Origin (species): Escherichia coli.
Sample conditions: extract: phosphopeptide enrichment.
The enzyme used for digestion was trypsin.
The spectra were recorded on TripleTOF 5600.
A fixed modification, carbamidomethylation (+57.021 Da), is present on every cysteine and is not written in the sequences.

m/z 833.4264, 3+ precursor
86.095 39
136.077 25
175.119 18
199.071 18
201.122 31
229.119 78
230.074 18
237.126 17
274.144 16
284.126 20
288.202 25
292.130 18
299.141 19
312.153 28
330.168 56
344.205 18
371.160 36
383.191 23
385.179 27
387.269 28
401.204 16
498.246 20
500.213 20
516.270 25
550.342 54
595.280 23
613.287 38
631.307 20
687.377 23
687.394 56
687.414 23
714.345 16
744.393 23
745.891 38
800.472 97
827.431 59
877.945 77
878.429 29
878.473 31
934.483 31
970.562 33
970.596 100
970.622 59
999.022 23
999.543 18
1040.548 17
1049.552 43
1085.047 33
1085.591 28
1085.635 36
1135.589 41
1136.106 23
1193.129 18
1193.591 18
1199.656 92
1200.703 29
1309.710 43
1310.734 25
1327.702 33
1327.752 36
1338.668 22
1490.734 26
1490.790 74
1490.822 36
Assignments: y1 = 175.119, y2 = 288.202, y3 = 387.269, y4 = 550.342, y5 = 687.394, y5^2 = 344.205, y6 = 800.472, y8 = 970.596, y9 = 1085.591, y10 = 1199.656, y11 = 1327.702, y12 = 1490.790, y12^2 = 745.891, y13^2 = 827.431, y14^2 = 877.945, y15^2 = 934.483, y16^2 = 999.022, y17^2 = 1049.552, y18^2 = 1085.047, y19^2 = 1135.589, b2 = 229.119, b3 = 330.168, b4 = 401.204, y11-18 = 1309.710, y17-18^2 = 1040.548, b3-18 = 312.153, b4-18 = 383.191, b6-18 = 613.287, a2 = 201.122, YQ internal = 292.130, imm L/I = 86.095, imm Y = 136.077
Call: IDTATELTYYQNDGILHYVIR
Confidence in the match: high, 99%
Mods: none
Elemental formula: C113H172N28O36
Monoisotopic mass: 2497.2489 Da
Precursor error: +3.4 ppm
Intensity explained: 63%
Bonds covered: 18 of 20
Protein match: Aconitate hydratase A (acnA, P25516)
Location: 867-887
Order not fixed by the main ion series: I1-D2, G14-I15